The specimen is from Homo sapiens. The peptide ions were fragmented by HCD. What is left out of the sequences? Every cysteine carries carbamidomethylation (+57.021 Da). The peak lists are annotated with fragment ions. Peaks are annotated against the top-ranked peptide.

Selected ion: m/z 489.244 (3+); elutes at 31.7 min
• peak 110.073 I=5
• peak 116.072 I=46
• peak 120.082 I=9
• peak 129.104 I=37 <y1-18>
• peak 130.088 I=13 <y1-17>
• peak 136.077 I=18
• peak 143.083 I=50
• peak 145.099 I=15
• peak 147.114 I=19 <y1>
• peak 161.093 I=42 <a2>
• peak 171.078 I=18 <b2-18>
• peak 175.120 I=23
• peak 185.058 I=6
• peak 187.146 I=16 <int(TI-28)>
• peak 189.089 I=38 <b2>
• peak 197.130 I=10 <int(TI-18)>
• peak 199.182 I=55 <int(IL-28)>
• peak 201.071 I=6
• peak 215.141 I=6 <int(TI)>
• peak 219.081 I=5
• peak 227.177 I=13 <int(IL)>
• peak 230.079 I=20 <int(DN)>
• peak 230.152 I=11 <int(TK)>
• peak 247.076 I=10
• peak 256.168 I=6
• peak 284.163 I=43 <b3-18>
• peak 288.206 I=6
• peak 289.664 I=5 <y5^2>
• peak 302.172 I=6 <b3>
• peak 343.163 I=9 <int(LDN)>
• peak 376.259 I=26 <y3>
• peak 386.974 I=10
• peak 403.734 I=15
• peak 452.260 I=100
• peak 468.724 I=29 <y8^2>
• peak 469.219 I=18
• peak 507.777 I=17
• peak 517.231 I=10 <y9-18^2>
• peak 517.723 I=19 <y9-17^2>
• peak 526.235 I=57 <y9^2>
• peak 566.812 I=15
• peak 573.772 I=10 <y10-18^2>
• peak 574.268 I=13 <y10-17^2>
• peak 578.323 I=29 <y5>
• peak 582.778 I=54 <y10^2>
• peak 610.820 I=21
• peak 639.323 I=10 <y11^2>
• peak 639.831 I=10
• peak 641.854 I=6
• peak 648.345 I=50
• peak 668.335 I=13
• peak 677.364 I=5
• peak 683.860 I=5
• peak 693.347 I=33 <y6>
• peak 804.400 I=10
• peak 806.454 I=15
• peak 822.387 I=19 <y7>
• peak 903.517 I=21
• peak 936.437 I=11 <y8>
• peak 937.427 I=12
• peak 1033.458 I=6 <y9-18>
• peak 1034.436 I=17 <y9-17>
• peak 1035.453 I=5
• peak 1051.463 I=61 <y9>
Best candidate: STILDNEDSDTKK
P(correct): 99%
Alternatives: none found
Modifications: none
Elemental formula: C59H100N16O27
Monoisotopic mass: 1464.6944 Da
Intensity explained: 58%
Cleavages seen: 9 of 12
Protein's organism: Homo sapiens
Observed mass: 1464.710 Da